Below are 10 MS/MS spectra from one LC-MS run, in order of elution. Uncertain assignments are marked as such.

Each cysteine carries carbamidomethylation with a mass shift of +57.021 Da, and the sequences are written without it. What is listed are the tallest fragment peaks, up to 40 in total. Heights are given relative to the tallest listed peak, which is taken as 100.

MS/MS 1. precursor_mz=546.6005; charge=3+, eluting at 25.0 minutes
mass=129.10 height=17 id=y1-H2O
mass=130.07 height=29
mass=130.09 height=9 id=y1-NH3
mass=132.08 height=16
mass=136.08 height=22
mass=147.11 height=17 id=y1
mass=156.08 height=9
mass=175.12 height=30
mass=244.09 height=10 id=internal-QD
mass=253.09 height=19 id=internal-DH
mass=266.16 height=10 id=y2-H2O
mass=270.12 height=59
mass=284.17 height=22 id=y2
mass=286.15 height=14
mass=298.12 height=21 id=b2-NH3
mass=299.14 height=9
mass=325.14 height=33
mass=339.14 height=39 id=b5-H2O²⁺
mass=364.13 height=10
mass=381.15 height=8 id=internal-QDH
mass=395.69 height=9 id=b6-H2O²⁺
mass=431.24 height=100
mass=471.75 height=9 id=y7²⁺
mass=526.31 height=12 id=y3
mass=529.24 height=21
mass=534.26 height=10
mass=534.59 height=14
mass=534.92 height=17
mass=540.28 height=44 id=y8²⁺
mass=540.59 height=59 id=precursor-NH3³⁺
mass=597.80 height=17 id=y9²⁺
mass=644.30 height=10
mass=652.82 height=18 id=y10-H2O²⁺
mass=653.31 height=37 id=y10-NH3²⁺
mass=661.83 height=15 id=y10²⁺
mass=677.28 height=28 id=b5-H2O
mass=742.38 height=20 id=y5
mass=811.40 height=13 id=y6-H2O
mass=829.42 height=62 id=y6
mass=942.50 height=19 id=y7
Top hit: QWQDHISSEK(gg)HK at M+1 (firm)
Backbone bonds with an ion: 9 of 11
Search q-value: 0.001
Protein: C3H1-type domain-containing protein (Zc3h7a, Q3UBH9)

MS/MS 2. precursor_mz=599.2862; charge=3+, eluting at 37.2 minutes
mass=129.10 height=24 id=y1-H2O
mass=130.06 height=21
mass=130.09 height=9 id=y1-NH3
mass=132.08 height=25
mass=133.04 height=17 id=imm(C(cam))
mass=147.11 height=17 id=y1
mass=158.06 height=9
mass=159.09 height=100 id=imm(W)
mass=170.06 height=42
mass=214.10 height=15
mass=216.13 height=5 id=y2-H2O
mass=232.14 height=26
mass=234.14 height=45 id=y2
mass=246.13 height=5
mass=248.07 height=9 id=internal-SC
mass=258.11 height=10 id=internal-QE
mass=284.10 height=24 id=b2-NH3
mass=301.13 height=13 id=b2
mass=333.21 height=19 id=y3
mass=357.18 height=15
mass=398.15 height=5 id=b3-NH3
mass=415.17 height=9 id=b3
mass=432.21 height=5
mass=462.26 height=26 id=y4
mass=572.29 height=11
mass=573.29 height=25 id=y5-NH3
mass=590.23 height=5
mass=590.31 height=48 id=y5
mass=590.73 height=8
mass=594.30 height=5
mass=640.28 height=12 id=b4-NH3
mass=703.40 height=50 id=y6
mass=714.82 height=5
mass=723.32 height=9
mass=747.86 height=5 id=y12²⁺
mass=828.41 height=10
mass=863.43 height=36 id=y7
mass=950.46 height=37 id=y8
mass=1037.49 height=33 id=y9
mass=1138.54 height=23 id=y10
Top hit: WNNK(gg)TSSCLQEVSK at M+1 (firm)
Backbone bonds with an ion: 12 of 13
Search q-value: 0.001
Protein: Deoxynucleoside triphosphate triphosphohydrolase SAMHD1 (Samhd1, Q60710)

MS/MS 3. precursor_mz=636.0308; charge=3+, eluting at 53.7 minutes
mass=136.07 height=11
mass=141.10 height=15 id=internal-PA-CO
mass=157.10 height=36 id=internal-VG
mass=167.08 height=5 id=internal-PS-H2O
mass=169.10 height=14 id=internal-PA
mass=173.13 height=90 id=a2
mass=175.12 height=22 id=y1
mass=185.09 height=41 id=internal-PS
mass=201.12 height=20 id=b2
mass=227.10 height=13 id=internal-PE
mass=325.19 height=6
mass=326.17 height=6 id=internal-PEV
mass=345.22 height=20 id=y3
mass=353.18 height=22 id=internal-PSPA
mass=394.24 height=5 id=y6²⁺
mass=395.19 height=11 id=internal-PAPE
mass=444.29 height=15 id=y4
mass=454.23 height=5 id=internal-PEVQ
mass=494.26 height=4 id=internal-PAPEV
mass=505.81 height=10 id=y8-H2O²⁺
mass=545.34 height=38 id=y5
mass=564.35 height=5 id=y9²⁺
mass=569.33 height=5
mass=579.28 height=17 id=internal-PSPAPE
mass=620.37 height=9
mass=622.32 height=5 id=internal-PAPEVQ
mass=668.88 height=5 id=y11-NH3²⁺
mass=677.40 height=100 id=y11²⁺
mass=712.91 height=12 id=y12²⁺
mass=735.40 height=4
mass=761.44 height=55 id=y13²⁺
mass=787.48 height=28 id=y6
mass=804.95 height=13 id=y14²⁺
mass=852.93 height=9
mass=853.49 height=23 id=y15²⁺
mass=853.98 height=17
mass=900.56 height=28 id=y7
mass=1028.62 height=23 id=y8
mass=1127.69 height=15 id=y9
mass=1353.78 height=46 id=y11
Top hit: TVPSPAPEVQLK(gg)TVGIR (firm)
Backbone bonds with an ion: 13 of 16
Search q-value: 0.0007
Protein: Nuclear pore complex protein Nup98-Nup96 (Nup98, Q6PFD9)
Cleavage: one end was not made by the enzyme

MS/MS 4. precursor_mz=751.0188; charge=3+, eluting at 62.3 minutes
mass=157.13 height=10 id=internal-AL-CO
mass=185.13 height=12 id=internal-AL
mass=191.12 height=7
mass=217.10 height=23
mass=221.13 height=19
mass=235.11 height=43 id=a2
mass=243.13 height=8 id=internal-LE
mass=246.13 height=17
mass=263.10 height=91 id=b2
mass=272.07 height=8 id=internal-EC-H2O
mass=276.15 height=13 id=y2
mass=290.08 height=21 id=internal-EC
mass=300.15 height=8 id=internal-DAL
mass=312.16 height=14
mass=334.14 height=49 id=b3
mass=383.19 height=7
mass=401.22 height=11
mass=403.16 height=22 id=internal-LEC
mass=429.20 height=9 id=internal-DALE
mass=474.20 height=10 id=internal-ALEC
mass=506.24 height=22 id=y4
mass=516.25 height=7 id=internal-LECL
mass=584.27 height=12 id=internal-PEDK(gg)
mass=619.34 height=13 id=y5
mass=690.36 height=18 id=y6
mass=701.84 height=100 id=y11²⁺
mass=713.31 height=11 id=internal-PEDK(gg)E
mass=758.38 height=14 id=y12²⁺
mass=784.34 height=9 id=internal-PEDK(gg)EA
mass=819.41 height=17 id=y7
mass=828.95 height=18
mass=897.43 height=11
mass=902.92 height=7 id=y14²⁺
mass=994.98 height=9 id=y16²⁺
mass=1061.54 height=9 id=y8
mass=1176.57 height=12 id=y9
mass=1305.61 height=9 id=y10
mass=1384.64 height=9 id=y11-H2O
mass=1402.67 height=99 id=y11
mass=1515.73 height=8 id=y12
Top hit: FDALECLPEDK(gg)EALTEEK (firm)
Backbone bonds with an ion: 13 of 17
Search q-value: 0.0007
Protein: Ubiquitin-like modifier-activating enzyme 1 (Uba1, Q02053)
Cleavage: one end was not made by the enzyme

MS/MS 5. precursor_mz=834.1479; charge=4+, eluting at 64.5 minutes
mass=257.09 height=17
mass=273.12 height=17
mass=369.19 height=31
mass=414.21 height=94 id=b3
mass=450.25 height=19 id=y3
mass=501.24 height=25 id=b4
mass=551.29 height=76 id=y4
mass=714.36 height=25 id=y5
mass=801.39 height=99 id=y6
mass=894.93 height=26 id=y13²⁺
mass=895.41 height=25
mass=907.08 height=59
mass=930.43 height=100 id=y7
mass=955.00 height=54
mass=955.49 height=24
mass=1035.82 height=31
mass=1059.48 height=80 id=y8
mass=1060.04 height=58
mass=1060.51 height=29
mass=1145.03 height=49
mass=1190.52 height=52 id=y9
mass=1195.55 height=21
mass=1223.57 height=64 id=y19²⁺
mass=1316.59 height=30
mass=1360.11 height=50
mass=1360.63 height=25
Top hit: NLWSLSGQGTNQQEKLDK(gg)MEESYTFQR at M+2 (tentative) or NLWSLSGQGTNQQEK(gg)LDKMEESYTFQR at M+2 (speculative)
The doubt is over which residue is modified.
Protein: Protein mono-ADP-ribosyltransferase PARP9 (Parp9, Q8CAS9)

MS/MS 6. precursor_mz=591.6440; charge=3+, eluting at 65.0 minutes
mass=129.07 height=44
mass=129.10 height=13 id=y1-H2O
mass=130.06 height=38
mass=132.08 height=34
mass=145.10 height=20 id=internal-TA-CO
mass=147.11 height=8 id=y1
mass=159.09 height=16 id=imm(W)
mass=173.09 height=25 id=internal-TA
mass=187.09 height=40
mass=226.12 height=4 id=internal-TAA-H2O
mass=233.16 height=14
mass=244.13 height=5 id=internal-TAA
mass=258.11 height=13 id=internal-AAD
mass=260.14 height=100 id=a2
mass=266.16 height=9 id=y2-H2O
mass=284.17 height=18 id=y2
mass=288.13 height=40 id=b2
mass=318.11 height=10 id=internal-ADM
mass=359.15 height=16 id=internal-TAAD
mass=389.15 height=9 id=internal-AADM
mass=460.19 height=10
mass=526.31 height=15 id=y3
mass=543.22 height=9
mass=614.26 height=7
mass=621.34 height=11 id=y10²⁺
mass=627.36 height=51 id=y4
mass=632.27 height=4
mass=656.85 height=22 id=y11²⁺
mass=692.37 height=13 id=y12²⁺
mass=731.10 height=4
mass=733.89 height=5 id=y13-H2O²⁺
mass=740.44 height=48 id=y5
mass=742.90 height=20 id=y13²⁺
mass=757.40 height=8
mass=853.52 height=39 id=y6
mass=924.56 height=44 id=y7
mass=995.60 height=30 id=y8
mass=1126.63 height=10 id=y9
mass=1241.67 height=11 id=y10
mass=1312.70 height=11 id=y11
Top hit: TWTAADMAALITK(gg)HK at M+1 (firm)
Backbone bonds with an ion: 13 of 14
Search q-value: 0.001

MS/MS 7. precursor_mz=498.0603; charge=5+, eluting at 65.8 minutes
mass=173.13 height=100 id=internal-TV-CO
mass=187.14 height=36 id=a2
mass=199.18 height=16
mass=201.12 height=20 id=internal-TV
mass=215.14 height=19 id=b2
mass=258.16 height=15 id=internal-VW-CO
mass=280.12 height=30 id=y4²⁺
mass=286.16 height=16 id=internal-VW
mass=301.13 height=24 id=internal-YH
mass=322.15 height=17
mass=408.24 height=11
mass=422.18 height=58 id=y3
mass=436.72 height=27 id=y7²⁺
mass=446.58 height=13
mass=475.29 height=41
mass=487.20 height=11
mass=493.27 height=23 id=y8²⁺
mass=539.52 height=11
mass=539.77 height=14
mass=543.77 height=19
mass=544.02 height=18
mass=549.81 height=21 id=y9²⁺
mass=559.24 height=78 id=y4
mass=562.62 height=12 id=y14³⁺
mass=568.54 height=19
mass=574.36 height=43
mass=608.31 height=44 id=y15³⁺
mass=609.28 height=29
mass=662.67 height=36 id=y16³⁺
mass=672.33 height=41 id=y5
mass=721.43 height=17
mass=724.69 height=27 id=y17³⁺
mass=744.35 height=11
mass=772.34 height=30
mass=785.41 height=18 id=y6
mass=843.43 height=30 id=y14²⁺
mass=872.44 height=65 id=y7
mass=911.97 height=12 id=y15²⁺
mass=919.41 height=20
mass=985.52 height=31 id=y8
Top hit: LTVWYHSDEQKLISIIHSCR at M+1 (firm)
Backbone bonds with an ion: 12 of 19
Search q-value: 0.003
Protein: Extended synaptotagmin-1 (Esyt1, Q3U7R1)

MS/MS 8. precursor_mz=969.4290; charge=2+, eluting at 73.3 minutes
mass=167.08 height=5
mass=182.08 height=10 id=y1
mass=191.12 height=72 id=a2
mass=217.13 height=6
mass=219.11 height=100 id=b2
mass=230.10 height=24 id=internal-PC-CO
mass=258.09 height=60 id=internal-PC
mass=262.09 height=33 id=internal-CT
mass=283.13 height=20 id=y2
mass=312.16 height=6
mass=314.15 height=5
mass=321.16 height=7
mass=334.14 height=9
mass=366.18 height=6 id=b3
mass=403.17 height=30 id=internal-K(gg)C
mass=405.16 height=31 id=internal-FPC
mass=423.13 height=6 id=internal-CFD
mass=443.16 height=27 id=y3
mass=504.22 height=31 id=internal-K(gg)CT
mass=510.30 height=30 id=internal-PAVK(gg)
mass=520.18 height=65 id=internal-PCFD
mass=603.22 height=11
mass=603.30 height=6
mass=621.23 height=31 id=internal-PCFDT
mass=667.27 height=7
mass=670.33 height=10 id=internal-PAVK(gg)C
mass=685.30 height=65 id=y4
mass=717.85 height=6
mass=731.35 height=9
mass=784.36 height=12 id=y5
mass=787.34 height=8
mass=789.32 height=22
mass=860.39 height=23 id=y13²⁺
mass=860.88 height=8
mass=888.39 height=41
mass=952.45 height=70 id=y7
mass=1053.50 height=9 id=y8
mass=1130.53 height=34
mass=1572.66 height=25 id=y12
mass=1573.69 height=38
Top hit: AFFPCFDTPAVK(gg)CTY (firm)
Backbone bonds with an ion: 9 of 14
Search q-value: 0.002
Protein: Aminopeptidase B (Rnpep, Q8VCT3)
Cleavage: one end was not made by the enzyme

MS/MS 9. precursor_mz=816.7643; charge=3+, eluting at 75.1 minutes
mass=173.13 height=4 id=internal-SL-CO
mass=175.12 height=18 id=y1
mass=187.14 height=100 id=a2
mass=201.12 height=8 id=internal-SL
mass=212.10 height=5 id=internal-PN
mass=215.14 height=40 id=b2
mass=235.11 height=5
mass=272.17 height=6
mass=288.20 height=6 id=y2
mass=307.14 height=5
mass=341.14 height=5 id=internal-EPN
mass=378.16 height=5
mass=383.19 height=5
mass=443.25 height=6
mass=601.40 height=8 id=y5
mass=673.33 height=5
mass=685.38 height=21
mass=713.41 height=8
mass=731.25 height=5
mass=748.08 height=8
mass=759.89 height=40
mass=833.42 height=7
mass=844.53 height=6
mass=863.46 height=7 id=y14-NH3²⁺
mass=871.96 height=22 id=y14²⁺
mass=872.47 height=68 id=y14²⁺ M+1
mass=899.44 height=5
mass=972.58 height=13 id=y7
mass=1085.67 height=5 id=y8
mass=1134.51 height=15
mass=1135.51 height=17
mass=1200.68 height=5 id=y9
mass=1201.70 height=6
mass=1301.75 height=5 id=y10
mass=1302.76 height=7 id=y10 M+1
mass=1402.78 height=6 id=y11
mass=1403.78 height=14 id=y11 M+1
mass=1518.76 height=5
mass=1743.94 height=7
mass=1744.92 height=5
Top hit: TIVDFEPNETTDLEK(gg)SLLIR at M+1 (firm)
Backbone bonds with an ion: 10 of 19
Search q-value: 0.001
Protein: Probable helicase with zinc finger domain (Helz, Q6DFV5)

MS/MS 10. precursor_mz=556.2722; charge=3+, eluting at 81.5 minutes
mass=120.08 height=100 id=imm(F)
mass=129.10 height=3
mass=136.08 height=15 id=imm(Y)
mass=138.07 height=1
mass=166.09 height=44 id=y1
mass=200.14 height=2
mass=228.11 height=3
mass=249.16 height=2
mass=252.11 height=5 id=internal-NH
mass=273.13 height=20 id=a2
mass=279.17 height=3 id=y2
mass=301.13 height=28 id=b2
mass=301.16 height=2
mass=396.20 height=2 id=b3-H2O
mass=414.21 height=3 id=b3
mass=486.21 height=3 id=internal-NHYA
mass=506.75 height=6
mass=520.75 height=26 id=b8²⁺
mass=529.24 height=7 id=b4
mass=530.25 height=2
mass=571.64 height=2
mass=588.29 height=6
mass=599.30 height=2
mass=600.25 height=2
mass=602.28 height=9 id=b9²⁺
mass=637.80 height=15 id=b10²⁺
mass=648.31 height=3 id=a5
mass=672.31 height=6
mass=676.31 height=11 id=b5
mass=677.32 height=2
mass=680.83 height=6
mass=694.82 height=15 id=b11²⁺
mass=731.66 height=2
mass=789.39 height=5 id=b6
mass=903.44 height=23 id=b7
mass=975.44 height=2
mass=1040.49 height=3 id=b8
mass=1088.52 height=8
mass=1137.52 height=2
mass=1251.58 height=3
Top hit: HYLDFINHYANLF (firm)
Backbone bonds with an ion: 11 of 12
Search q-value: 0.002
Protein: Cytoplasmic dynein 1 heavy chain 1 (Dync1h1, Q9JHU4)
Cleavage: one end was not made by the enzyme

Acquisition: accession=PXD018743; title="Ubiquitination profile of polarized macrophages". Sample origin: Mus musculus. The study profiles protein ubiquitination in mouse macrophages polarized by different stimuli. Macrophages treated with PBS (control), LPS (pro-inflammatory) or IL-4 (alternative stimulation) were subjected to ubiquitin-remnant (K-ε-GG) peptide enrichment and label-free LC-MS/MS, one run per condition. Experimental condition: material: macrophages; treatment: lipopolysaccharide; extract: K-ε-GG ubiquitin remnant peptide enrichment. Enzymatic digestion was performed using trypsin. Instrument: Q Exactive (fragmentation by HCD).